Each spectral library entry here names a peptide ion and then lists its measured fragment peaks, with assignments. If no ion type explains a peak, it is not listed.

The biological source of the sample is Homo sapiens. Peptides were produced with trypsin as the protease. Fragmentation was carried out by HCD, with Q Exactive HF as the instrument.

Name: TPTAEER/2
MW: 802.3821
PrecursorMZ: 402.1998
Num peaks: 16
155.082 4 int(TA-H2O)
158.093 5 y1-NH3
171.113 38 a2
173.092 4 int(TA)
175.119 28 y1
181.097 6 b2-H2O
199.108 25 b2
282.144 3 b3-H2O
304.162 24 y2
351.675 53 y6^2+
393.191 4 prec-H2O^2+
433.204 15 y3
504.241 53 y4
587.278 6 y5-H2O
605.290 100 y5
702.343 20 y6
Probability correct: 0.99